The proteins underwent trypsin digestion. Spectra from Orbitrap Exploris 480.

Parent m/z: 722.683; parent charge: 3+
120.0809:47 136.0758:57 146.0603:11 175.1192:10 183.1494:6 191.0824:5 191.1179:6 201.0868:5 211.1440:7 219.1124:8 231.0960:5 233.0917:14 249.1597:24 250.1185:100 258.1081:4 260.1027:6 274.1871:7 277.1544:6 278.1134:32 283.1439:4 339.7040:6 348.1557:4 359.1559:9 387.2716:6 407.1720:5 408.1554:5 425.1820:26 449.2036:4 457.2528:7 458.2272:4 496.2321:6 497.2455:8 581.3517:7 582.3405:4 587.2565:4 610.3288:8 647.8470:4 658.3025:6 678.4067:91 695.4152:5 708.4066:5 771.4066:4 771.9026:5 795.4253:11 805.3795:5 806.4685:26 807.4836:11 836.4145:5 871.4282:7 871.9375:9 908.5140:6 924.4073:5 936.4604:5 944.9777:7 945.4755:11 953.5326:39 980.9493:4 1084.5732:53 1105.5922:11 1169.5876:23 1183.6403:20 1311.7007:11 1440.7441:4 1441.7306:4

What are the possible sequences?
  NYFAETEQVMFQPGHIVR (99%)

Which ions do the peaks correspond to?
175.1192: y1; 274.1871: y2; 387.2716: y3; 581.3517: y5; 678.4067: y6; 339.7040: y6²⁺; 806.4685: y7; 953.5326: y8; 1084.5732: y9; 1183.6403: y10; 1311.7007: y11; 1440.7441: y12; 771.4066: y13²⁺; 944.9777: y16²⁺; 278.1134: b2; 425.1820: b3; 647.8470: y11-NH3²⁺; 936.4604: y16-NH3²⁺; 260.1027: b2-H2O; 407.1720: b3-H2O; 408.1554: b3-NH3; 250.1185: a2; 191.1179: int(FA-CO); 201.0868: int(AE); 219.1124: int(FA); 231.0960: int(ET); 258.1081: int(EQ); 348.1557: int(FAE); 359.1559: int(TEQ); 449.2036: int(FAET); 458.2272: int(TEQV); 120.0809: imm. F; 136.0758: imm. Y; 771.9026: y13²⁺+i; 945.4755: y16²⁺+i

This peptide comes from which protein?
Catalase B (catB, Q877A8, Aspergillus oryzae), residues 354 to 371.

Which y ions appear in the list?
y1, y2, y3, y5, y6, y7, y8, y9, y10, y11, y12, y13 and y16.

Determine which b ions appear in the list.
b2 and b3.